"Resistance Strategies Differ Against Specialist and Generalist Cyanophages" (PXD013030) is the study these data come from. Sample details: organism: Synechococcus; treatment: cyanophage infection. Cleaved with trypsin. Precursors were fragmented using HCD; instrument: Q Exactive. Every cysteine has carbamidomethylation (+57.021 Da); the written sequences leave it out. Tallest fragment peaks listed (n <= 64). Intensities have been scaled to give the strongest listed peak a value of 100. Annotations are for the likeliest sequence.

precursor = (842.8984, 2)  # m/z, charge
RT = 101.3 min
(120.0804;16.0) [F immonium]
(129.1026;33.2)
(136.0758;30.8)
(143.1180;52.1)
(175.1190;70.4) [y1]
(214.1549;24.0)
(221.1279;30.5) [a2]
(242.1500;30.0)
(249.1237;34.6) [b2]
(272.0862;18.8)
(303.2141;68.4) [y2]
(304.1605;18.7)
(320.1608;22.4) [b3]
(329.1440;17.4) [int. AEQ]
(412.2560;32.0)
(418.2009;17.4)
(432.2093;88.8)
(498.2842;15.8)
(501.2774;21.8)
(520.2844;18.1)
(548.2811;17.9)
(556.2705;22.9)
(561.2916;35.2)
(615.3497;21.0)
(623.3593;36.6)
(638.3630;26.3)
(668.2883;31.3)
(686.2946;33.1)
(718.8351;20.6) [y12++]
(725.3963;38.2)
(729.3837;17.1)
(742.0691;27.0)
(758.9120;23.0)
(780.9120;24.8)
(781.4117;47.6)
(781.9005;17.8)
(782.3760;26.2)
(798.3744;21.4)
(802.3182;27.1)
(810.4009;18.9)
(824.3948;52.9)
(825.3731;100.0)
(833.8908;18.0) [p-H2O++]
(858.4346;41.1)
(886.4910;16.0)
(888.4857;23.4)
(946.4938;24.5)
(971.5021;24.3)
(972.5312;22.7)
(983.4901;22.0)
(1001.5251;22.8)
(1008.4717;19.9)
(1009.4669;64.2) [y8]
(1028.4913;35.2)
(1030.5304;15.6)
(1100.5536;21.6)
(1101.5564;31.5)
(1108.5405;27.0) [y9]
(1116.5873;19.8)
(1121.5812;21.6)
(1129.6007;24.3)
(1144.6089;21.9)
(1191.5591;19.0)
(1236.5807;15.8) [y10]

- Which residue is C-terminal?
  The residue is arginine (R).

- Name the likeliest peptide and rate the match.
  TFAEQVTTEEMN[+0.9840]KR (prob. 95%)

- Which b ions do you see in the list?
  b2 and b3.

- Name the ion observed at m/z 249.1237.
  Ion b2 is the peak at m/z 249.1237: the first 2 residues (TF), charge 1+.

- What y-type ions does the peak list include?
  y1, y2, y8, y9, y10 and y12.